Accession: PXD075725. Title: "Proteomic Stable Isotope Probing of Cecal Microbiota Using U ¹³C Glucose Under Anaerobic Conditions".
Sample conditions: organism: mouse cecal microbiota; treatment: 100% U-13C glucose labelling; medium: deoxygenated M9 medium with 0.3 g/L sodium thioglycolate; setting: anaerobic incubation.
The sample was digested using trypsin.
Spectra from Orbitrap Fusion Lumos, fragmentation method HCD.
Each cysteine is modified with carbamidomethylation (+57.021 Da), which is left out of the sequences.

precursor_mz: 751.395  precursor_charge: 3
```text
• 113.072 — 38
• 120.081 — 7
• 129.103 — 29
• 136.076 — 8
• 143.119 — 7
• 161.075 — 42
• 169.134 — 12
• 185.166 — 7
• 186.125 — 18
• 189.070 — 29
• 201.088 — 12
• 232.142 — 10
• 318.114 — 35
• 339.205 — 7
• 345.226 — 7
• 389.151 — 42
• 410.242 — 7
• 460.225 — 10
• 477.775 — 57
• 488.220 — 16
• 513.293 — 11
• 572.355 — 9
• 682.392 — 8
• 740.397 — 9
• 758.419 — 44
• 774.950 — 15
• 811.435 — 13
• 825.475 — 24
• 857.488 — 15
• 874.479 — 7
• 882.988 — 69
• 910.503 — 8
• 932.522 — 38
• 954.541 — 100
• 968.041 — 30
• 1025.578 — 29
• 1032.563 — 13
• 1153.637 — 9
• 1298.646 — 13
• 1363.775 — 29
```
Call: GMEAVDTGKPIQAPVGENILGR
Probability correct: 99%
PTMs: none | Chemical formula: C96H162N28O32S | Theoretical neutral mass: 2251.1631 Da | Share of listed intensity explained: 85% | Bond coverage: 15 of 21 | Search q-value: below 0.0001 | Order taken from the database: G1-M2, G8-K9, P10-I11, G16-E17, N18-I19, G21-R22
Assignments: [(232.142, "y2"), (345.226, "y3"), (572.355, "y5"), (758.419, "y7"), (857.488, "y8"), (954.541, "y9"), (477.775, "y9 2+"), (1025.578, "y10"), (513.293, "y10 2+"), (1153.637, "y11"), (1363.775, "y13"), (682.392, "y13 2+"), (774.950, "y15 2+"), (825.475, "y16 2+"), (882.988, "y17 2+"), (932.522, "y18 2+"), (968.041, "y19 2+"), (1032.563, "y20 2+"), (189.070, "b2"), (318.114, "b3"), (389.151, "b4"), (488.220, "b5"), (1298.646, "b13"), (874.479, "y17-NH3 2+"), (161.075, "a2"), (460.225, "a5"), (186.125, "GK internal"), (201.088, "EA internal"), (339.205, "PIQ internal"), (410.242, "PIQA internal")]